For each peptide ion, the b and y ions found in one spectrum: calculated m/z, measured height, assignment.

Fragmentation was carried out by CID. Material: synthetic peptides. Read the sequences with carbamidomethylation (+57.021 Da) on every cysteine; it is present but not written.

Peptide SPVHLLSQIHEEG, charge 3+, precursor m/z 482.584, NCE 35
185.092 8 b2
205.082 3 y2
211.113 4 b4(2+)
236.095 1 y4(2+)
267.655 6 b5(2+)
284.160 3 b3
292.637 3 y5(2+)
324.197 44 b6(2+)
334.124 5 y3
356.667 7 y6(2+)
367.713 19 b7(2+)
400.183 27 y7(2+)
421.219 14 b4
431.743 31 b8(2+)
456.725 17 y8(2+)
471.183 100 y4
488.285 2 b9(2+)
513.267 5 y9(2+)
534.303 21 b5
556.814 9 b10(2+)
581.796 8 y10(2+)
584.267 49 y5
621.336 22 b11(2+)
631.330 55 y11(2+)
647.388 28 b6
679.857 25 y12(2+)
685.857 77 b12(2+)
712.326 19 y6
734.420 7 b7
799.358 60 y7
862.478 4 b8
912.442 3 y8
975.562 2 b9
1025.526 1 y9

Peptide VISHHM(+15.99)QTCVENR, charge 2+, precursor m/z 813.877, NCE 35
289.162 34 y2
418.204 10 y3
437.251 18 b4
475.729 3 b8(2+)
517.273 6 y4
555.745 7 b9(2+)
574.310 29 b5
595.756 57 y9(2+)
664.285 73 y10(2+)
677.304 11 y5
707.801 100 y11(2+)
721.345 8 b6
764.343 24 y12(2+)
778.351 31 y6
849.404 6 b7
906.410 17 y7
950.451 2 b8
1053.445 52 y8
1110.482 6 b9
1190.504 67 y9
1209.550 8 b10
1338.593 23 b11
1414.595 5 y11
1452.636 9 b12

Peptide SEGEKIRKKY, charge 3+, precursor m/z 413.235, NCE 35
155.592 1 y2(2+)
182.081 6 y1
217.082 10 b2
274.103 2 b3
310.176 2 y2
322.666 1 b6(2+)
354.232 1 y5(2+)
400.717 1 b7(2+)
403.146 2 b4
418.279 2 y6(2+)
438.271 1 y3
464.764 5 b8(2+)
482.801 1 y7(2+)
511.311 100 y8(2+)
528.812 18 b9(2+)
575.833 9 y9(2+)
707.456 1 y5
800.426 1 b7
835.551 1 y6
928.521 1 b8

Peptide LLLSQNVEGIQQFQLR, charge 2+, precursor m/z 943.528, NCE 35
288.203 4 y2
340.259 1 b3
416.262 20 y3
427.292 1 b4
495.280 1 y8(2+)
555.350 4 b5
563.330 35 y4
609.336 1 y10(2+)
666.357 2 y11(2+)
669.393 5 b6
691.389 37 y5
730.386 3 y12(2+)
768.461 16 b7
773.902 16 y13(2+)
819.447 100 y6
830.444 22 y14(2+)
886.986 4 y15(2+)
897.504 21 b8
932.531 8 y7
954.525 6 b9
989.553 78 y8
1067.609 36 b10
1118.595 91 y9
1195.668 16 b11
1217.664 22 y10
1323.727 17 b12
1331.707 27 y11
1459.765 7 y12
1470.795 14 b13
1546.797 7 y13
1598.854 10 b14
1659.881 1 y14
1711.938 9 b15
1772.965 1 y15

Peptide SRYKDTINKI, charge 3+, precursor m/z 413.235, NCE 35
130.602 1 y2(2+)
132.102 5 y1
204.106 1 b3(2+)
244.140 7 b2
244.166 7 y4(2+)
260.197 3 y2
268.153 5 b4(2+)
294.689 3 y5(2+)
325.666 41 b5(2+)
352.203 1 y6(2+)
374.240 11 y3
376.190 7 b6(2+)
407.204 100 b3
416.250 1 y7(2+)
432.732 3 b7(2+)
487.324 10 y4
489.754 4 b8(2+)
497.782 4 y8(2+)
535.299 15 b4
553.801 57 b9(2+)
588.372 13 y5
650.326 9 b5
703.398 4 y6
751.373 1 b6
831.493 1 y7
864.457 3 b7
978.500 2 b8
994.557 1 y8

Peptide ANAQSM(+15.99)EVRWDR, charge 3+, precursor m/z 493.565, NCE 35
175.119 1 y1
186.087 11 b2
257.124 10 b3
290.146 1 y2
316.667 3 y4(2+)
366.201 8 y5(2+)
385.183 3 b4
430.722 4 y6(2+)
472.215 8 b5
476.225 7 y3
502.235 1 b9(2+)
504.240 4 y7(2+)
547.756 52 y8(2+)
595.275 1 b10(2+)
611.785 46 y9(2+)
619.250 2 b6
632.326 1 y4
647.304 100 y10(2+)
652.788 3 b11(2+)
704.325 5 y11(2+)
731.395 1 y5
748.293 1 b7
847.361 1 b8
860.437 1 y6

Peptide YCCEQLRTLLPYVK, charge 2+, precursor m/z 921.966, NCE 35
324.101 1 b2
409.245 2 y3
484.132 3 b3
495.311 1 y8(2+)
505.713 1 b7(2+)
506.297 45 y4
551.853 1 y9(2+)
556.237 13 b8(2+)
612.779 1 b9(2+)
613.174 1 b4
619.381 6 y5
669.321 2 b10(2+)
680.403 1 y11(2+)
717.847 2 b11(2+)
732.465 2 y6
741.233 1 b5
760.419 3 y12(2+)
799.379 6 b12(2+)
833.513 3 y7
840.434 4 y13(2+)
848.913 5 b13(2+)
854.317 2 b6
989.614 5 y8
1010.418 4 b7
1102.698 4 y9
1111.466 2 b8
1224.550 13 b9
1230.757 3 y10
1337.634 100 b10
1359.799 2 y11
1434.687 1 b11
1519.830 2 y12
1597.750 6 b12
1679.861 1 y13
1696.819 7 b13

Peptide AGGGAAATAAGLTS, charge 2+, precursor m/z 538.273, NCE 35
186.087 2 b3
207.098 27 y2
243.109 2 b4
314.146 8 b5
320.182 3 y3
377.203 24 y4
385.183 18 b6
448.240 20 y5
456.220 29 b7
519.277 31 y6
557.268 20 b8
620.325 35 y7
628.305 20 b9
691.362 20 y8
699.342 35 b10
756.363 5 b11
762.399 9 y9
833.436 2 y10
869.448 100 b12
890.458 2 y11
947.479 1 y12
970.495 20 b13
1004.501 1 y13